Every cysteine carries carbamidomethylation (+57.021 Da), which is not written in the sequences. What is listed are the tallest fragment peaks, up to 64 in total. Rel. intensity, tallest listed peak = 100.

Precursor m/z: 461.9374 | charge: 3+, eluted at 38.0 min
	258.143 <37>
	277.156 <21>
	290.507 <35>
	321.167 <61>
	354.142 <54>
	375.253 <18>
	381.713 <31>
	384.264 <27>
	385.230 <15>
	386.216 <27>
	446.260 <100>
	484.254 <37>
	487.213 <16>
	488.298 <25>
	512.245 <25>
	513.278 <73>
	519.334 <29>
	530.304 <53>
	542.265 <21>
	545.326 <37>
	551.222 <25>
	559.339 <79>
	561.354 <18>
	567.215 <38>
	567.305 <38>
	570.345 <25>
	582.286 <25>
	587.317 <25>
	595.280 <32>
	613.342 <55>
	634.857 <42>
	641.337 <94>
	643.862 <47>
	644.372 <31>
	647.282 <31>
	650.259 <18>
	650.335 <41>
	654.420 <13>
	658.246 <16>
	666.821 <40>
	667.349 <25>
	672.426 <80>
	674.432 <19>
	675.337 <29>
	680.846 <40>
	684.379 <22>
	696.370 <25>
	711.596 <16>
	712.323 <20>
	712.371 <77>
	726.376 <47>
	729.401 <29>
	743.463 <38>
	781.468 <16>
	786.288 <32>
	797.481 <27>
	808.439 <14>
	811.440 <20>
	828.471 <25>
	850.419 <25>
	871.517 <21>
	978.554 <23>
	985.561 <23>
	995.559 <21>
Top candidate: VRQEQALLGIEK (prob. 99%)
Precursor error: +1.6 ppm
Backbone bonds with an ion: 6 of 11
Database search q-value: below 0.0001
Organism: Flavobacterium johnsoniae
Order not shown by the fragments: V1-E4, I10-K12
Fragment annotation: y4 = 446.260, b5 = 641.337, y6 = 672.426, y5 = 559.339, b6 = 712.371, b4 = 513.278, b5^2 = 321.167, a5 = 613.342, y7 = 743.463, y2-18 = 258.143, a6 = 684.379, y8 = 871.517, b9 = 995.559, internal RQEQ = 542.265, b7-17 = 808.439, y6-18 = 654.420

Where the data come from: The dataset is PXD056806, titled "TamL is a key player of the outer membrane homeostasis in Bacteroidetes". The sample comes from Flavobacterium johnsoniae. Sample conditions: medium: CYE medium. Enzyme: trypsin. Note that the instrument was timsTOF Pro.